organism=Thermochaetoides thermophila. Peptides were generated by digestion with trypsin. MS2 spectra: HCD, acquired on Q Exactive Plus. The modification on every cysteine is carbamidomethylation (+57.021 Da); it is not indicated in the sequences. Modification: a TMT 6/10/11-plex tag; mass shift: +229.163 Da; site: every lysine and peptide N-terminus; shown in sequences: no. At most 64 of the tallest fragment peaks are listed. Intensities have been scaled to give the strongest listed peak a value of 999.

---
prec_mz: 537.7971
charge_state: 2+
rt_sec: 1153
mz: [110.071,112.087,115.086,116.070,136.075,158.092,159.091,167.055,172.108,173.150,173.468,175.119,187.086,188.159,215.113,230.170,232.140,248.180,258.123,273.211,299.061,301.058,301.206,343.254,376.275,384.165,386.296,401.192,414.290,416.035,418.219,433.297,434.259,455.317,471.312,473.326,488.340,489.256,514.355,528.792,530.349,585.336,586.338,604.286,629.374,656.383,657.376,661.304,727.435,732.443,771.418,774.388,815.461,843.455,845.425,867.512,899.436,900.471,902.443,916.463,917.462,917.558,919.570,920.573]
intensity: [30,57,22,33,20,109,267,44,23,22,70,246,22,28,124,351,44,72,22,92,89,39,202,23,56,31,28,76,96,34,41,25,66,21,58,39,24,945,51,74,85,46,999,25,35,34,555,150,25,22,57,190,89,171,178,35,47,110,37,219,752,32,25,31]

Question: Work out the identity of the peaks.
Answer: 175.119 y1+ +R | 232.140 y2+ +G | 418.219 y3+ +W | 489.256 y4+ +A | 604.286 y5+ +D | 661.304 y6+ +G | 774.388 y7+ +L | 301.206 b1+ +A | 414.290 b2+ +L | 471.312 b3+ +G | 586.338 b4+ +D | 657.376 b5+ +A | 843.455 b6+ +W | 900.471 b7+ +G | 158.092 y1-NH3+ | 215.113 y2-NH3+ | 401.192 y3-NH3+ | 273.211 a1+ | 386.296 a2+ | 815.461 a6+ | 528.792 parent-H2O++ | 258.123 AW internal | 112.087 immonium R-NH3 | 159.091 immonium W | 230.170 whole tag

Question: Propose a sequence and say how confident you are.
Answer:
- ALGDAWGR 0.99